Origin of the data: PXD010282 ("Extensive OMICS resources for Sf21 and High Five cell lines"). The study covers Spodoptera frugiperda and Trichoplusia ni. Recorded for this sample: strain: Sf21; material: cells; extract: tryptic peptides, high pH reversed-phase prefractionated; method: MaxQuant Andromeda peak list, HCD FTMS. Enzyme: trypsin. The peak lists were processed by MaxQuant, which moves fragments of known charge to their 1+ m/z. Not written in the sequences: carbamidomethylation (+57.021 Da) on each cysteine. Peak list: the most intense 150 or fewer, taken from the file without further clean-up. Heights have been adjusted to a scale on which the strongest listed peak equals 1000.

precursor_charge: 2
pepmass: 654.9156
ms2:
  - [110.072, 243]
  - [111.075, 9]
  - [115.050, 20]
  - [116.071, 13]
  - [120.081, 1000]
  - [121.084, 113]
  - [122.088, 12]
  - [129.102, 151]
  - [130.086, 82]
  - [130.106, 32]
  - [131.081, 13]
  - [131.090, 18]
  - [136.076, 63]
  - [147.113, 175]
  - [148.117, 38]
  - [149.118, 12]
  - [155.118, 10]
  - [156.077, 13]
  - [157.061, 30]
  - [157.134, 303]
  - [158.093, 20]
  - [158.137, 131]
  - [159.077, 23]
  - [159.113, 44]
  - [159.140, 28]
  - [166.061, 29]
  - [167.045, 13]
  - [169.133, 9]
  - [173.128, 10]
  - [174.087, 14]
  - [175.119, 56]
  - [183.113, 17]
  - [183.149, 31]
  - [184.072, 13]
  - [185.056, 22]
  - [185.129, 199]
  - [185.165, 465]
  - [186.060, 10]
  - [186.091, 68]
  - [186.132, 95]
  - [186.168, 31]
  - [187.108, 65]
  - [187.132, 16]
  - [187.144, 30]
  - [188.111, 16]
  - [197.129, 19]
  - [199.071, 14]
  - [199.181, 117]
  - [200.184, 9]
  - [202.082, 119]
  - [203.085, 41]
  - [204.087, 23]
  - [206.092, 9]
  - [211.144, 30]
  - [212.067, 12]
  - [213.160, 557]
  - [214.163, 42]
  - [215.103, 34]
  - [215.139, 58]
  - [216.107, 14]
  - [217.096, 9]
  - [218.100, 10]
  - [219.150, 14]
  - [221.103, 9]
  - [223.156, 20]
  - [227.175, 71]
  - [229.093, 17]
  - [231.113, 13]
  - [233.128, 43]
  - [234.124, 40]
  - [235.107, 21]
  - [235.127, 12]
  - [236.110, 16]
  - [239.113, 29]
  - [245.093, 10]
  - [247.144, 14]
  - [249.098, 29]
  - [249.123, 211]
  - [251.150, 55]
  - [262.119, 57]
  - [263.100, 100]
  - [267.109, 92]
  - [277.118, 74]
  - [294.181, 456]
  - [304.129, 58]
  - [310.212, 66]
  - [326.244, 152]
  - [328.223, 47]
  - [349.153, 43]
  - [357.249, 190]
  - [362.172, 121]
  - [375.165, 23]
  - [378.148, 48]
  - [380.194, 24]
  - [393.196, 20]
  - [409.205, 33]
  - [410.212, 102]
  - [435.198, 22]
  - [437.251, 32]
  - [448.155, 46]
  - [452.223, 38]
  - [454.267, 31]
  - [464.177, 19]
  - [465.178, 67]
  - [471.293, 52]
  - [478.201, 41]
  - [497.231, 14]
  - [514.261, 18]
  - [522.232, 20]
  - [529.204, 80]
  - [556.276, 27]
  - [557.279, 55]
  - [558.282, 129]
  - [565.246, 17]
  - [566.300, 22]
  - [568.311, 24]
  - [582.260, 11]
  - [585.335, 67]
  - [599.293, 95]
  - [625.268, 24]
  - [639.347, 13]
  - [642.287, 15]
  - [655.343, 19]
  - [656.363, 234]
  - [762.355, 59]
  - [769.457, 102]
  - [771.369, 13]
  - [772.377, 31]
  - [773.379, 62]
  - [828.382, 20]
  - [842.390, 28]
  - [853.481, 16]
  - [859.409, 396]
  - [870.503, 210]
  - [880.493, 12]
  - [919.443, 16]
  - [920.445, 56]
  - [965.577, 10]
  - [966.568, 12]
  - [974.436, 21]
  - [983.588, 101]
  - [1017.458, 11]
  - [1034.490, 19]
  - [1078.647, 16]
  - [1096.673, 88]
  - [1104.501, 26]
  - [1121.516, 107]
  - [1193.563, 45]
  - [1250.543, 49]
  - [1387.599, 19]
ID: LVLLTLANNPLK (prob. 99%)
Precursor mass error: -0.8 ppm; Matched intensity: 27%; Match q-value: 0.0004; Measured neutral mass: 1307.817 Da; Order taken from the database: L1-V2, L6-A7, P10-L11
Marked peaks: y1-H2O (129.102), y1-NH3 (130.086), y1-H2O 13C (130.106), y1-NH3 13C (131.090), y1 (147.113), y1 13C (148.117), a2 (185.165), b2 (213.160), b2 13C (214.163), int LLT-H2O (310.212), b3 (326.244), int LLT (328.223), y3 (357.249), y4-NH3 (454.267), y4 (471.293), y5-NH3 (568.311), y5 (585.335), y6-NH3 (639.347), y7 (769.457), y8-NH3 (853.481), y8 (870.503), y9-H2O (965.577), y9-NH3 (966.568), y9 (983.588), y10 (1096.673)